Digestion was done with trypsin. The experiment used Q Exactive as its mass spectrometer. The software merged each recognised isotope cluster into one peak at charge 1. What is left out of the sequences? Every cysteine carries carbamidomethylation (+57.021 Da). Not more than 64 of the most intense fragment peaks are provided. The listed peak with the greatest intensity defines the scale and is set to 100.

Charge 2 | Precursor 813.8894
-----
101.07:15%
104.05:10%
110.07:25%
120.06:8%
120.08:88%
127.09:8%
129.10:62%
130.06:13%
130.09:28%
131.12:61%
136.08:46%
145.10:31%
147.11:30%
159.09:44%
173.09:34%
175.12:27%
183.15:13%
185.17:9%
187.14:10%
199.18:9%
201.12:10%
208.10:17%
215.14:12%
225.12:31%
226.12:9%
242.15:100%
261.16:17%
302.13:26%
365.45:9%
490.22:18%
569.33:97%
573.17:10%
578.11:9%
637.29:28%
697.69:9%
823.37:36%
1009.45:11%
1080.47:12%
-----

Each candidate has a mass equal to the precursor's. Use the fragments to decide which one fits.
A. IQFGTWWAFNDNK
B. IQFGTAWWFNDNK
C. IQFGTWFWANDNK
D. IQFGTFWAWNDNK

B - IQFGTAWWFNDNK.

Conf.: 0.99
Interpreted peaks:
101.07	Q immonium
120.08	F immonium
129.10	y1-H2O
130.09	y1-NH3
145.10	TA-CO internal
147.11	y1
159.09	W immonium
173.09	TA internal
225.12	b2-NH3
242.15	b2
261.16	y2
490.22	y4
637.29	y5
823.37	y6
1009.45	y7
1080.47	y8